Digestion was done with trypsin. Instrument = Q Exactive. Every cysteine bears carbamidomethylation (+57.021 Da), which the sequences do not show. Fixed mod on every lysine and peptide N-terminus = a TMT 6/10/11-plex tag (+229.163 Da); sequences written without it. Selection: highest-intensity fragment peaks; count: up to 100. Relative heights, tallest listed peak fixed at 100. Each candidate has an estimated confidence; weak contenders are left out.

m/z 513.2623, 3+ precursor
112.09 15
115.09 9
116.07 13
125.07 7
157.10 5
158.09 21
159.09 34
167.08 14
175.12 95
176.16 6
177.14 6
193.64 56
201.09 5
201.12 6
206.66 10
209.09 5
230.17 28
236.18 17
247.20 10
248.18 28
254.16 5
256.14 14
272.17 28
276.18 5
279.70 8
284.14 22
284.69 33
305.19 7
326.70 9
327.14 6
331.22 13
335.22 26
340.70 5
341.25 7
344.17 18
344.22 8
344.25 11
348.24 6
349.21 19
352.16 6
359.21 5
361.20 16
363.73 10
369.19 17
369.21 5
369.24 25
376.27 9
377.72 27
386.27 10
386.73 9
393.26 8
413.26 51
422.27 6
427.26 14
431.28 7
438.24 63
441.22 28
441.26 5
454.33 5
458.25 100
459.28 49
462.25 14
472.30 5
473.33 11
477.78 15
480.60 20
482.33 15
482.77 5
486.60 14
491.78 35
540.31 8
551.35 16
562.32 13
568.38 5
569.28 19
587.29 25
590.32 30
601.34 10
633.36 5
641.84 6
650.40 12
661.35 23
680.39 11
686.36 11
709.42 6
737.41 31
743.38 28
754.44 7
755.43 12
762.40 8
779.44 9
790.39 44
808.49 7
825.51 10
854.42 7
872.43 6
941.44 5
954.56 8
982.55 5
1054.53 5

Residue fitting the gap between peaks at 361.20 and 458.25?
The step is 97.05; proline (P) has residue mass 97.05 and matches it.

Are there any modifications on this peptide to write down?
Yes. Mods: phosphorylation on S3.

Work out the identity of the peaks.
y(1) +R (175.12); y(2) +W (361.20); y(3) +P (458.25); y(4) +E (587.29); y(5) +V (686.36); y(6) +G (743.38); y(7) +E (872.43); b(1) +R (386.27); b(1)++ (193.64); y(1)-NH3 (158.09); y(2)-NH3 (344.17); y(3)-NH3 (441.22); y(4)-H2O (569.28); y(7)-H2O (854.42); y(8)-H3PO4 (941.44); y(9)-H3PO4 (1054.53); b(2)-NH3 (482.33); b(3)-H3PO4 (568.38); b(3)-H3PO4++ (284.69); b(4)-H3PO4++ (349.21); b(5)-H3PO4 (754.44); b(5)-H3PO4++ (377.72); b(6)-H3PO4++ (427.26); b(7)-H3PO4 (982.55); b(7)-H3PO4++ (491.78); b(8)-H3PO4++ (540.31); prec-H3PO4+++ (480.60); int GV (157.10); int PW-CO (256.14); int PW (284.14); imm. R-NH3 (112.09); imm. W (159.09); tag ion (230.17)

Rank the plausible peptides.
RLS[+79.9663]EGVEPWR - confident

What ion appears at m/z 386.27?
The ion at m/z 386.27 is b(1), corresponding to the first residue (R), charge 1+.